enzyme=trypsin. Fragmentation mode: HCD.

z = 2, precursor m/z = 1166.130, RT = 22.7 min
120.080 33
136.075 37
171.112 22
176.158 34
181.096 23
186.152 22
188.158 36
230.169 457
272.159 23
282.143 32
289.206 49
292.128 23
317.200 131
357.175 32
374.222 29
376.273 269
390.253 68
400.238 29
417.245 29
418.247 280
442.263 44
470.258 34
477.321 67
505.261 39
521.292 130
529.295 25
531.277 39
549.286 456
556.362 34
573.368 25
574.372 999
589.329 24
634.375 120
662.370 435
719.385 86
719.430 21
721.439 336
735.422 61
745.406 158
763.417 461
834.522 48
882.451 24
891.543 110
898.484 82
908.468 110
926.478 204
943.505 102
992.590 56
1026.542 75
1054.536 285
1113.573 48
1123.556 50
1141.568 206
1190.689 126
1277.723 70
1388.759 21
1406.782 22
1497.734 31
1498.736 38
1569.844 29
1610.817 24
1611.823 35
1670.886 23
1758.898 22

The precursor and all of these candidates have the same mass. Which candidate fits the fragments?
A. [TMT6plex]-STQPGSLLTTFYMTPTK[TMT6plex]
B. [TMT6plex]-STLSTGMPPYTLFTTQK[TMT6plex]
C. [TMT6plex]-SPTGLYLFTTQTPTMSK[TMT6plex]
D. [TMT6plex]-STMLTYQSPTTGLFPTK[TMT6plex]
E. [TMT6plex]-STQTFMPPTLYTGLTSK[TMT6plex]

[TMT6plex]-STMLTYQSPTTGLFPTK[TMT6plex], listed as D.

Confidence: confident, 99%
Fragment assignments:
| m/z | ion |
|---|---|
| 120.080 | imm. F |
| 136.075 | imm. Y |
| 171.112 | int GL |
| 230.169 | intact tag |
| 272.159 | int TGL |
| 289.206 | a1 |
| 292.128 | int YQ |
| 317.200 | b1 |
| 357.175 | int PTTG |
| 376.273 | y1 |
| 390.253 | a2 |
| 400.238 | b2-H2O |
| 418.247 | b2 |
| 470.258 | int PTTGL |
| 477.321 | y2 |
| 521.292 | a3 |
| 531.277 | b3-H2O |
| 549.286 | b3 |
| 556.362 | y3-H2O |
| 574.372 | y3 |
| 634.375 | a4 |
| 662.370 | b4 |
| 721.439 | y4 |
| 735.422 | a5 |
| 745.406 | b5-H2O |
| 763.417 | b5 |
| 834.522 | y5 |
| 891.543 | y6 |
| 898.484 | a6 |
| 908.468 | b6-H2O |
| 926.478 | b6 |
| 992.590 | y7 |
| 1026.542 | a7 |
| 1054.536 | b7 |
| 1113.573 | a8 |
| 1123.556 | b8-H2O |
| 1141.568 | b8 |
| 1190.689 | y9 |
| 1277.723 | y10 |
| 1388.759 | y11-NH3 |
| 1497.734 | b12 |
| 1498.736 | b12 isotope |
| 1610.817 | b13 |
| 1611.823 | b13 isotope |